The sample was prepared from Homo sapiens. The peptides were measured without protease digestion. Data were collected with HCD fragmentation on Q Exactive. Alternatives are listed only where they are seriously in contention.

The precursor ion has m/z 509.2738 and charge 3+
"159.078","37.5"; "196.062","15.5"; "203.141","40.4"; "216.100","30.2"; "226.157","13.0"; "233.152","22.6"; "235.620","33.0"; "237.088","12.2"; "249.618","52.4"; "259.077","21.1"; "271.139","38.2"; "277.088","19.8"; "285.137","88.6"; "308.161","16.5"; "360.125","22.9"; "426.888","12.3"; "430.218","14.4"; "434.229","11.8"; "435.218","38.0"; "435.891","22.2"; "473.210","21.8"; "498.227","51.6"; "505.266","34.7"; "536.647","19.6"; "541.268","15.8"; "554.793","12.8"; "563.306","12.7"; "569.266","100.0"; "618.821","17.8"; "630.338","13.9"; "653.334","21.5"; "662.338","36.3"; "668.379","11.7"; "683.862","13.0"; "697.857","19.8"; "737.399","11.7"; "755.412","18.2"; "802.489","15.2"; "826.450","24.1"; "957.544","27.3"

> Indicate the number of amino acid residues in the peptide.
The peptide is 15 residues long.

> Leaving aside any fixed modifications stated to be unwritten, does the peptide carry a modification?
The answer is yes: oxidation on M3.

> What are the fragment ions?
y2 +AL 203.141 | y5 +SQS 505.266 | y10 957.544 | b4 498.227 | b4^2+ 249.618 | b5 +A 569.266 | b5^2+ 285.137 | b11^2+ 554.793 | b12^2+ +Q 618.821 | b13^2+ +S 662.338 | b14^2+ +A 697.857 | b4-CH4SO 434.229 | b13-H2O^2+ 653.334 | a5 541.268 | internal-SA 159.078 | internal-SQ 216.100

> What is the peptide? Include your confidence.
GRM[Oxidation]HAPGKGLSQSAL (very strong)

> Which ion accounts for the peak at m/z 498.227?
The signal at m/z 498.227 corresponds to b4, namely the first 4 residues (GRMH), charge 1+.

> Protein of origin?
Small ribosomal subunit protein uS15 (RPS13, P62277), residues 2 to 16.